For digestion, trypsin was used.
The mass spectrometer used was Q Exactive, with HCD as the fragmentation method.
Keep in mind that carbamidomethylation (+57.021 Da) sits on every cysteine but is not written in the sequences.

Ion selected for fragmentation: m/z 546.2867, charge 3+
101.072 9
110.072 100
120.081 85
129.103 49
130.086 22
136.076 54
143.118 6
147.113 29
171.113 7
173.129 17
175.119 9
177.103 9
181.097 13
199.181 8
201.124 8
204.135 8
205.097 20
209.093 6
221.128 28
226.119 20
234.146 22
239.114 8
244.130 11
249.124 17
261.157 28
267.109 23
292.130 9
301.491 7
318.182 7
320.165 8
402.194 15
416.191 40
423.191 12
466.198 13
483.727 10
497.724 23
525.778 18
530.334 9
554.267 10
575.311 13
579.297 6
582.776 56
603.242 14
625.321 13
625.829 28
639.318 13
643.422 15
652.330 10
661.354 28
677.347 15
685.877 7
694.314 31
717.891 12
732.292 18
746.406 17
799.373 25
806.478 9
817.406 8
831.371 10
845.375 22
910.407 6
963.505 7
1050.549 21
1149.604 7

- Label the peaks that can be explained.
  147.11 [y1 +K], 261.16 [y2 +N], 530.33 [y5 +GLV], 806.48 [y7 +YL], 685.88 [y12(2+)], 267.11 [b2 +HQ(+0.98)], 694.31 [b6], 831.37 [b7 +H], 416.19 [b7(2+)], 497.72 [b8(2+) +Y], 554.27 [b9(2+) +L], 582.78 [b10(2+) +G], 639.32 [b11(2+) +L], 129.10 [y1-H2O], 130.09 [y1-NH3], 244.13 [y2-NH3], 239.11 [a2], 143.12 [int LG-CO], 171.11 [int LG], 101.07 [immonium Q], 110.07 [immonium H], 136.08 [immonium Y]

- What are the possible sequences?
  HQ(+0.98)AQIDHYLGLVNK
Match probability: 98%
Next best: none close

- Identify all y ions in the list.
  y1, y2, y5, y7 and y12.